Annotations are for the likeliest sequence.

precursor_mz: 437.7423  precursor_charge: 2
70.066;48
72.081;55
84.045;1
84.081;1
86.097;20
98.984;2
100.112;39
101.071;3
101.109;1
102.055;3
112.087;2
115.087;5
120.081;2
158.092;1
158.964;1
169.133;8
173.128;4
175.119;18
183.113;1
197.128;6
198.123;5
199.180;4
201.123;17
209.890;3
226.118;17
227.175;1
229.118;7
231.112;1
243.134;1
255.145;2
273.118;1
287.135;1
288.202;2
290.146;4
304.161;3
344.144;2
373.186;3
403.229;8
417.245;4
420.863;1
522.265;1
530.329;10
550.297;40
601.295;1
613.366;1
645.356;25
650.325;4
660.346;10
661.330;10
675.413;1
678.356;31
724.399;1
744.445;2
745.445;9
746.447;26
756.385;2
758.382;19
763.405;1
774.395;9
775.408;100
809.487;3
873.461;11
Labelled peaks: 175.119 y1 +R, 290.146 y2 +D, 403.229 y3 +I, 550.297 y4 +F, 678.356 y5 +Q, 775.408 y6 +P, 197.128 b2 +VP, 158.092 y1-NH3, 273.118 y2-NH3, 660.346 y5-H2O, 661.330 y5-NH3, 758.382 y6-NH3, 169.133 a2, 198.123 int PQ-CO, 201.123 int ID-CO, 226.118 int PQ, 229.118 int ID, 373.186 int PQF, 601.295 int PQFID, 70.066 P immonium, 72.081 V immonium, 84.045 Q-NH3 immonium, 86.097 L/I immonium, 101.071 Q immonium, 112.087 R-NH3 immonium, 120.081 F immonium
Proposed peptides:
1. VPQFIDR: 99%
Modifications: none | Matched intensity: 70% | Protein match: Uncharacterized protein family UPF0104 (NVIE_008300, A0A060HHK7) | Protein positions: 189-195 | Taxon: Nitrososphaera viennensis | Observed mass: 873.470 Da | Residues whose order the peaks leave open: none

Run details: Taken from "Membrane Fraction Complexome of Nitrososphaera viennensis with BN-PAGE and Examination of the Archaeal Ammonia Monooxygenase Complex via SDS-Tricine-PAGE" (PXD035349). The sample material stems from Nitrososphaera viennensis EN76. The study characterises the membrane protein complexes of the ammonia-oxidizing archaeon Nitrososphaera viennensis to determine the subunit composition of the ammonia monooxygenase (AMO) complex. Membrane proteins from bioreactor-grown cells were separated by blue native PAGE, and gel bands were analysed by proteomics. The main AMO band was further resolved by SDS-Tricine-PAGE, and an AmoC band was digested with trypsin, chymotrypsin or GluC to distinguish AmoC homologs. Recorded for this sample: strain: EN76; material: membrane fraction; medium: freshwater medium with ammonium chloride and pyruvate; setting: continuous bioreactor culture; extract: n-dodecyl-beta-D-maltoside solubilised membrane proteins, gel bands. The peptides come from proteins digested with trypsin. Which instrument? Q Exactive HF. Multiply charged fragments may be listed at their singly charged m/z, since the data were charge-deconvoluted.